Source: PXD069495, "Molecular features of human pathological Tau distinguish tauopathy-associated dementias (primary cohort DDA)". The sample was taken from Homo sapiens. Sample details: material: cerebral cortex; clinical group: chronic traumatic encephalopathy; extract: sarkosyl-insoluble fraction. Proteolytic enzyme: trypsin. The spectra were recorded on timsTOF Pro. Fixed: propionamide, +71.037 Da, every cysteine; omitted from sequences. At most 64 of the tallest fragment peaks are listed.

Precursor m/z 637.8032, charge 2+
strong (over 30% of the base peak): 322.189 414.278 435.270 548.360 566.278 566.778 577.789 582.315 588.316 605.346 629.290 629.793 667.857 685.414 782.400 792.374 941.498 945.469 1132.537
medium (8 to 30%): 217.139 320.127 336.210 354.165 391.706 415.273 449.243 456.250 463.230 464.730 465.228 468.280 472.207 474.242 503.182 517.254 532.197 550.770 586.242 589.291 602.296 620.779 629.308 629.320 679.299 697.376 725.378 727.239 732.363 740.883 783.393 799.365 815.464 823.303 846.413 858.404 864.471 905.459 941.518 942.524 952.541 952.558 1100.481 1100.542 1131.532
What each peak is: {"y2 +FR": 322.189, "y3 +I": 435.270, "y4 +L": 548.360, "y5 +H": 685.414, "y9": 1100.542, "y9++": 550.770, "b6": 727.239, "b9 +LIF": 1100.481, "b7-NH3": 823.303, "precursor-NH3++": 629.290, "precursor-NH3++ M+1": 629.793}
Putative peptide: CGDNEHLIFR
Reliability: almost certain
Modified residues: only the fixed ones
Molecular formula: C54H83N17O17S
Calculated monoisotopic mass: 1273.5874 Da
Precursor error: +3.5 ppm
Matched intensity: 25%
Cleavages seen: 6 of 9
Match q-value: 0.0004
Source protein: Disabled homolog 2-interacting protein (DAB2IP, Q5VWQ8)
Protein positions: 404-413
Residues whose order the peaks leave open: G2-E5